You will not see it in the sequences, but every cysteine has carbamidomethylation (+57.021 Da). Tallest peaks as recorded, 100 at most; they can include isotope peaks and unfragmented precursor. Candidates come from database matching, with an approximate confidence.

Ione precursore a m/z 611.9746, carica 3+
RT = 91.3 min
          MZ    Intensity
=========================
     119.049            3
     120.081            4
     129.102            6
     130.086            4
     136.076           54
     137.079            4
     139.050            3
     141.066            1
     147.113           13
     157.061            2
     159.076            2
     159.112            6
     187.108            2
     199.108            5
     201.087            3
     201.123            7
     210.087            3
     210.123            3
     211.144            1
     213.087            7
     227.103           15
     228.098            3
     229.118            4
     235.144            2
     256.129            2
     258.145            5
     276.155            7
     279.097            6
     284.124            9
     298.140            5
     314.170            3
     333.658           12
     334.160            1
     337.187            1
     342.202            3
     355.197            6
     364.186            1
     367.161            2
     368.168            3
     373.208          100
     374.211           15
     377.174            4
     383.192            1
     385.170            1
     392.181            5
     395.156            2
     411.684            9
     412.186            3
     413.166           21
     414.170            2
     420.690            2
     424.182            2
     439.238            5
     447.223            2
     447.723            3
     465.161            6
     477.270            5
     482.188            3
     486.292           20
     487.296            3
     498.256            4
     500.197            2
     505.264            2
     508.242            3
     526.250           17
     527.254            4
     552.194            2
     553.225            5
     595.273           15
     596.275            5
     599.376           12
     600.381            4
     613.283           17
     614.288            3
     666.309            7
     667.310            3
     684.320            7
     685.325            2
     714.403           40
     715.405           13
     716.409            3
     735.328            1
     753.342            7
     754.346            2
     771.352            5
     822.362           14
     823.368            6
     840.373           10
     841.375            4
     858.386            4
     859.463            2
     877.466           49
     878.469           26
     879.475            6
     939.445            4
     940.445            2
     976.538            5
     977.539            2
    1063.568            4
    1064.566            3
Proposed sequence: PDAELSASSVYN[+0.9840]LLPEK
Probability: 99%
Other candidates: -
Modified residues: deamidation on N12
Elemental formula: C81H128N18O30
Monoisotopic mass: 1832.9044 Da
Error: -1.3 ppm
Intensity explained: 81%
Protein: Alpha-2-macroglobulin (A2M, P01023)
Neutral mass: 1832.902 Da
Ion assignments:
129.102: y1-H2O+
130.086: y1-NH3+
136.076: imm Y
137.079: imm Y 13C
141.066: SA-H2O internal
147.113: y1+
159.076: SA internal
187.108: y3++
199.108: PE-CO internal
201.087: AE internal
201.123: LS internal
211.144: LP internal
213.087: b2+
227.103: PE internal
229.118: N[+0.9840]L internal
256.129: a3+
258.145: y2-H2O+
276.155: y2+
279.097: YN[+0.9840] internal
284.124: b3+
314.170: AEL internal
342.202: N[+0.9840]LL internal
355.197: y3-H2O+
373.208: y3+
374.211: y3+ 13C
385.170: a4+
392.181: YN[+0.9840]L internal
395.156: b4-H2O+
413.166: b4+
414.170: b4+ 13C
439.238: y7++
486.292: y4+
487.296: y4+ 13C
498.256: a5+
505.264: YN[+0.9840]LL internal
508.242: b5-H2O+
526.250: b5+
527.254: b5+ 13C
595.273: b6-H2O+
596.275: b6-H2O+ 13C
599.376: y5+
600.381: y5+ 13C
666.309: b7-H2O+
667.310: b7-H2O+ 13C
684.320: b7+
685.325: b7+ 13C
714.403: y6+
715.405: y6+ 13C
716.409: y6+ 13C2
753.342: b8-H2O+
754.346: b8-H2O+ 13C
771.352: b8+
840.373: b9-H2O+
841.375: b9-H2O+ 13C
858.386: b9+
859.463: y7-H2O+
877.466: y7+
878.469: y7+ 13C
879.475: y7+ 13C2
939.445: b10-H2O+
940.445: b10-H2O+ 13C
976.538: y8+
977.539: y8+ 13C
1063.568: y9+
1064.566: y9+ 13C

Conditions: Species of origin: Homo sapiens. Sample conditions: extract: depleted plasma, basic reversed-phase peptide fraction; fraction: 6. Cleavage enzyme: trypsin. MS2 fragmentation method: HCD.